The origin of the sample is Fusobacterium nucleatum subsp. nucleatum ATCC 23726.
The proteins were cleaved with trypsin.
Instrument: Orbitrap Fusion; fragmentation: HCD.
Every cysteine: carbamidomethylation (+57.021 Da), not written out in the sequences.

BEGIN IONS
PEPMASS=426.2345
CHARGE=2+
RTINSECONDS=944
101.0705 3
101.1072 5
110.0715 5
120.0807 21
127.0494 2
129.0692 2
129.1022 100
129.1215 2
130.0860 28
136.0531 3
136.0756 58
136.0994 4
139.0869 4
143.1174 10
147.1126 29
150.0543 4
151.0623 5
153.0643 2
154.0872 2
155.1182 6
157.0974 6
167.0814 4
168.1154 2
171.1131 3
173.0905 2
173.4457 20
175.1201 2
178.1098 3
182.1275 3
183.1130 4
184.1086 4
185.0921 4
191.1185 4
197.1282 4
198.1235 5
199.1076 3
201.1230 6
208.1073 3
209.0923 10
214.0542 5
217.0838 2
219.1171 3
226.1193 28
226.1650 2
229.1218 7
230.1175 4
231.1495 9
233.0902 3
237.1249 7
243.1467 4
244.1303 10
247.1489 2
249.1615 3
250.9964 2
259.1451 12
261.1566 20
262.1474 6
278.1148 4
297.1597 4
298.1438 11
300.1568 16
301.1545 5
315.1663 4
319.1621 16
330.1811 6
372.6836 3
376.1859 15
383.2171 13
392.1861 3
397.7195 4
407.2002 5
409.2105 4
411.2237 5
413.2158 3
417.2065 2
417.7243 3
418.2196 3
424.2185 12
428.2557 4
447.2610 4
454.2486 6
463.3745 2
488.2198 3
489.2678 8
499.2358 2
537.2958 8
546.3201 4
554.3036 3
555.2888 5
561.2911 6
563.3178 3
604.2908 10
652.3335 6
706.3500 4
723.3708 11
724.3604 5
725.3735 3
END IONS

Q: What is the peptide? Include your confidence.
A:
* KADLYNK (99%)

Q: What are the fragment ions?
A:
a1+ 101.1072
y1-H2O+ 129.1022
y1-NH3+ 130.0860
imm(Y) 136.0756
y1+ 147.1126
b2-H2O+ 182.1275
b2-NH3+ 183.1130
y2-H2O+ 243.1467
y2-NH3+ 244.1303
y2+ 261.1566
b3-H2O+ 297.1597
b3-NH3+ 298.1438
internal ADL 300.1568
b3+ 315.1663
y3-NH3+ 407.2002
b4-NH3+ 411.2237
precursor-NH3++ 417.7243
y3+ 424.2185
b4+ 428.2557
y4+ 537.2958
y5+ 652.3335
y6-NH3+ 706.3500
y6+ 723.3708

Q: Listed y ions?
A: y1, y2, y3, y4, y5 and y6.

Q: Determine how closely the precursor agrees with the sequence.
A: The mass error is -0.5 ppm, as the calculated m/z is 426.2347.

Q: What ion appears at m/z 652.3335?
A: The m/z 652.3335 peak is y5+, meaning the last 5 residues (DLYNK), charge 1+.